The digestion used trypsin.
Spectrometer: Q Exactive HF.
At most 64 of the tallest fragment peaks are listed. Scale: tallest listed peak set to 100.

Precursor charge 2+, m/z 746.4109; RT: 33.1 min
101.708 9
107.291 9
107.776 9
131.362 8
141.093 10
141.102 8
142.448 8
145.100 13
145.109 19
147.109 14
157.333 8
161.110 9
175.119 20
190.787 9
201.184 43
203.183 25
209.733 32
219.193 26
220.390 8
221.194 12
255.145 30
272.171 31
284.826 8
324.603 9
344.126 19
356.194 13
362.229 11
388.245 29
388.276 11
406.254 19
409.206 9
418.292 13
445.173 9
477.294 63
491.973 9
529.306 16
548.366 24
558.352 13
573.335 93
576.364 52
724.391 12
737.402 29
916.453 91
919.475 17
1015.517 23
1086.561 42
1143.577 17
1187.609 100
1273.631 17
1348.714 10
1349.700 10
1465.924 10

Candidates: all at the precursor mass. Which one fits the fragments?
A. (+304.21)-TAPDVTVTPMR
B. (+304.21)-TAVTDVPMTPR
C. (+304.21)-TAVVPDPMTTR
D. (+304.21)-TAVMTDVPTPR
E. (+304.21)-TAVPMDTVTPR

E, peptide (+304.21)-TAVPMDTVTPR. How many b and y ions match? 5 for A, 8 for B, 7 for C, 8 for D and 10 for E.

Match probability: 0.99
Identified fragments: y1+ = 175.119, y2-NH3+ = 255.145, y2+ = 272.171, PMD internal = 344.126, y3-NH3+ = 356.194, b1+ = 406.254, PMDT internal = 445.173, b2+ = 477.294, a3+ = 548.366, b3-H2O+ = 558.352, y5+ = 573.335, b3+ = 576.364, parent-H2O++ = 737.402, y8+ = 916.453, b6+ = 919.475, y9+ = 1015.517, y10+ = 1086.561